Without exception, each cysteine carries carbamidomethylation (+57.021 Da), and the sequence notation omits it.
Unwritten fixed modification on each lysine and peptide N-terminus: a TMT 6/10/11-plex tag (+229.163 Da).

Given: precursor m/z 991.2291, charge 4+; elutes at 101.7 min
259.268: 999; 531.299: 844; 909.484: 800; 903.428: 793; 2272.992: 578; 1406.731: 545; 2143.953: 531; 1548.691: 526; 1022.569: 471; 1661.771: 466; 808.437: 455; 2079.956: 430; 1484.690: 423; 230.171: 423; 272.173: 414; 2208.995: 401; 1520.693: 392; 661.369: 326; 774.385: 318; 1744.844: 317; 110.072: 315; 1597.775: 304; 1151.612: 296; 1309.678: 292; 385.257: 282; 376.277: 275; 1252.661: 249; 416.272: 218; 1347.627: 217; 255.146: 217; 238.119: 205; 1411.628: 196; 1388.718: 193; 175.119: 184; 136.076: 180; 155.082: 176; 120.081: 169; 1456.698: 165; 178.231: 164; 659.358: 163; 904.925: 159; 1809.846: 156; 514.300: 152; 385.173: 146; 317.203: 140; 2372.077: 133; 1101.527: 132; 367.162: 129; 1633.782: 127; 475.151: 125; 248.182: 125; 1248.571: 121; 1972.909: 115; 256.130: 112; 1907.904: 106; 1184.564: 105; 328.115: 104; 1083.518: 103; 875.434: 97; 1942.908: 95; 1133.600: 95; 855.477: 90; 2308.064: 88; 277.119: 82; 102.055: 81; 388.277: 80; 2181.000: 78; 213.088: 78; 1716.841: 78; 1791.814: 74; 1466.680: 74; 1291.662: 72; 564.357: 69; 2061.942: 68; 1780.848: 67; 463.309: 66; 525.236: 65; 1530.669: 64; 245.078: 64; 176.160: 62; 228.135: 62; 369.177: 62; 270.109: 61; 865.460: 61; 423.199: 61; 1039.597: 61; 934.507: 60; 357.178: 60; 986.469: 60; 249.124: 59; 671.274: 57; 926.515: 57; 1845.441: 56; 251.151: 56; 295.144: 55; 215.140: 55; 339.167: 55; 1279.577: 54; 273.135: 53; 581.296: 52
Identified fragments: {"175.119": "y1", "272.173": "y2", "385.257": "y3", "514.300": "y4", "661.369": "y5", "808.437": "y6", "909.484": "y7", "1022.569": "y8", "1151.612": "y9", "1252.661": "y10", "1309.678": "y11", "1406.731": "y12", "317.203": "b1", "416.272": "b2", "255.146": "y2-NH3", "1133.600": "y9-H2O", "1291.662": "y11-H2O", "1388.718": "y12-H2O", "1083.518": "b8-NH3", "1530.669": "b11-NH3", "388.277": "a2", "238.119": "PGT-H2O internal", "256.130": "PGT internal", "385.173": "PGTE internal", "525.236": "TFFE internal", "102.055": "immonium E", "110.072": "immonium H", "120.081": "immonium F", "136.076": "immonium Y", "230.171": "whole tag"}
Peptide candidates:
- SVNQDEPTM(+15.99)YHLFYGDEVANPGTELTFFEIPR (0.90)
Mods: oxidation on M9
Molecular formula: C176[13C]4H262N41[15N]O57S
Backbone bonds with an ion: 14 of 31
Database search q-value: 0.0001
Protein match: Putative ring-cleaving dioxygenase MhqA (mhqA, O34689)
Taxon: Bacillus subtilis

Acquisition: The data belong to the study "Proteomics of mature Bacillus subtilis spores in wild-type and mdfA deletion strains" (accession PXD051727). Species sampled: Bacillus subtilis PY79. Sample details: strain: PY79; material: mature spores; extract: high pH reversed-phase peptide fraction; fraction: 3. Proteolysis was carried out with trypsin. Spectra from Orbitrap Fusion.